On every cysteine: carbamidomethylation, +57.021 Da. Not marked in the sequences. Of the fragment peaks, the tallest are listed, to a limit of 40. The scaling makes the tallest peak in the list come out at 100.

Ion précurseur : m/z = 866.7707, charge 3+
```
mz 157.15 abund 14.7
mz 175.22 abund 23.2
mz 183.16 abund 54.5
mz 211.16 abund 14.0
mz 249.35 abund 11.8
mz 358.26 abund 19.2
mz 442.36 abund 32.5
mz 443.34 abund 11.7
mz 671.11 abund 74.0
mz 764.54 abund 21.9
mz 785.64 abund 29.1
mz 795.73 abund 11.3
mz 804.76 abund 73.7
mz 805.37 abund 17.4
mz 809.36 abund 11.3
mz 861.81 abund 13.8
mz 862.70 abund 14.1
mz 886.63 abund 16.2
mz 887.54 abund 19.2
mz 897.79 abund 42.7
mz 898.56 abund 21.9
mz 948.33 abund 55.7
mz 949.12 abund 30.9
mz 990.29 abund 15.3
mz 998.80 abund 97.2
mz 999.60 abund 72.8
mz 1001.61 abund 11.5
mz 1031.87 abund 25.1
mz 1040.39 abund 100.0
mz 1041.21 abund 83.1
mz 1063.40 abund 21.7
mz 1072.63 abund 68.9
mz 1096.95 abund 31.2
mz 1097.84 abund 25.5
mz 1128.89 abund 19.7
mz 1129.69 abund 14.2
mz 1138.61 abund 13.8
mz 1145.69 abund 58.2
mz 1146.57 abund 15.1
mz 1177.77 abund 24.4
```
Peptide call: SSAPIM[Oxidation]TTADLSLRHDAIMEPVAR (99%)
Modifications: oxidation on M6 | Formula: C109H184N32O37S2 | Calculated mass: 2597.2942 Da | Mass error: -1.5 ppm | Intensity explained: 33% | Bonds covered: 9 of 23 | Stretches of unproven order: S1-P4, I5-M6, A9-D10, L11-R14, A17-E20, P21-R24
Peak labels:
```
mz 157.15 abund 14.7 <b2-H2O or y1-H2O>
mz 175.22 abund 23.2 <y1 or b2>
mz 183.16 abund 54.5 <?>
mz 211.16 abund 14.0 <?>
mz 249.35 abund 11.8 <?>
mz 358.26 abund 19.2 <?>
mz 442.36 abund 32.5 <y4>
mz 443.34 abund 11.7 <y4 13C>
mz 671.11 abund 74.0 <?>
mz 764.54 abund 21.9 <?>
mz 785.64 abund 29.1 <?>
mz 795.73 abund 11.3 <y14-H2O++>
mz 804.76 abund 73.7 <y14++>
mz 805.37 abund 17.4 <b8>
mz 809.36 abund 11.3 <?>
mz 861.81 abund 13.8 <?>
mz 862.70 abund 14.1 <?>
mz 886.63 abund 16.2 <y8>
mz 887.54 abund 19.2 <?>
mz 897.79 abund 42.7 <y16++>
mz 898.56 abund 21.9 <?>
mz 948.33 abund 55.7 <y17++>
mz 949.12 abund 30.9 <?>
mz 990.29 abund 15.3 <?>
mz 998.80 abund 97.2 <y18++>
mz 999.60 abund 72.8 <?>
mz 1001.61 abund 11.5 <y9>
mz 1031.87 abund 25.1 <?>
mz 1040.39 abund 100.0 <?>
mz 1041.21 abund 83.1 <?>
mz 1063.40 abund 21.7 <?>
mz 1072.63 abund 68.9 <?>
mz 1096.95 abund 31.2 <?>
mz 1097.84 abund 25.5 <?>
mz 1128.89 abund 19.7 <y20++>
mz 1129.69 abund 14.2 <?>
mz 1138.61 abund 13.8 <y10>
mz 1145.69 abund 58.2 <?>
mz 1146.57 abund 15.1 <?>
mz 1177.77 abund 24.4 <?>
```

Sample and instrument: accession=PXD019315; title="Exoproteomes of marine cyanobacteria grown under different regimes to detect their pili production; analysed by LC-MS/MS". The sample is from Synechococcus sp. The study asks whether a type IV pilus helps marine picocyanobacteria stay suspended in the water column. Exoproteomes and cellular proteomes of wild-type Synechococcus sp. WH7803 were compared with a pili deletion mutant grown in ASW medium under optimal conditions. Conditions of this sample: strain: WH7803; genotype: wild type; medium: ASW medium. Proteolysis was carried out with trypsin. Fragmentation: HCD; instrument: Orbitrap Fusion. Fragment m/z values are accurate only to about 0.5.